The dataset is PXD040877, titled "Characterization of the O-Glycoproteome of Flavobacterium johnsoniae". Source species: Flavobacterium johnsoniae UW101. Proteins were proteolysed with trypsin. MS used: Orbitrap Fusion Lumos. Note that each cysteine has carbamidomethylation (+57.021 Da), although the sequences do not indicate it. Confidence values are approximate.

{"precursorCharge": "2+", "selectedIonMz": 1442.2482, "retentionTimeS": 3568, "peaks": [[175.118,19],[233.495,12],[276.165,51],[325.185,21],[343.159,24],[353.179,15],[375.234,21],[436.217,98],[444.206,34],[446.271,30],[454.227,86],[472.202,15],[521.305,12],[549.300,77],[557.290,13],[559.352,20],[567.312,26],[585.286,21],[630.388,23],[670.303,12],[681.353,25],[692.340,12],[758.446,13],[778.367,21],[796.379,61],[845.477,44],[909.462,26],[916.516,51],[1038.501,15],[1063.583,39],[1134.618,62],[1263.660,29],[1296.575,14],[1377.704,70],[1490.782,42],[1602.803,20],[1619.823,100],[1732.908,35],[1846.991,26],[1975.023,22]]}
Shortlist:
- [Gln->pyro-Glu]-QAGLTLNDIELIELNEAFASQALAVTR - 99%
Chemical formula: C127H207N33O43
Theoretical neutral mass: 2882.5026 Da
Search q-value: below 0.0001
From protein: acetyl-CoA C-acyltransferase (Fjoh_4755, A5FAL9)
Location: 303-329
Organism: Flavobacterium johnsoniae
Ions assigned: y15 1619.823 | b5-H2O 436.217 | b5 454.227 | b6-H2O 549.300 | y13 1377.704 | y11 1134.618 | b8 796.379 | y9 916.516 | y2 276.165 | y8 845.477 | y14 1490.782 | y10 1063.583 | y16 1732.908 | int TLND 444.206 | y4 446.271 | y12 1263.660 | b6 567.312 | b9 909.462 | b7 681.353 | int LND 343.159 | y6 630.388 | y18 1975.023 | b8-H2O 778.367 | y3 375.234 | a4 325.185 | y5 559.352 | y15-NH3 1602.803 | y1 175.118 | int NDIE 472.202 | b4 353.179 | b10 1038.501 | y7 758.446